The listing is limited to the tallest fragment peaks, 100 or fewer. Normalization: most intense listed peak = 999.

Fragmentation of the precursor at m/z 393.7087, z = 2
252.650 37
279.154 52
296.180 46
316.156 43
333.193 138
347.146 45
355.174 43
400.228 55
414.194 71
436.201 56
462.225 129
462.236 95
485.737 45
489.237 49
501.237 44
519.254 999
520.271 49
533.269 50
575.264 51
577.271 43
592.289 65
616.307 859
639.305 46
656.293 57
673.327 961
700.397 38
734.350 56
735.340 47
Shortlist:
1. LGPGEASR (99%)
Theoretical neutral mass: 785.4032 Da
Error: -0.4 ppm
Share of listed intensity explained: 70%
Residues whose order the peaks leave open: G4-E5, A6-R8
Annotation: [(333.19, "y3"), (519.25, "y5"), (616.31, "y6"), (673.33, "y7"), (501.24, "y5-H2O")]

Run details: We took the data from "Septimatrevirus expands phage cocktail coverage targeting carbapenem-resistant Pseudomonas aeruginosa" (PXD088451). Peptides were generated by digestion with trypsin. The spectra were recorded on timsTOF HT.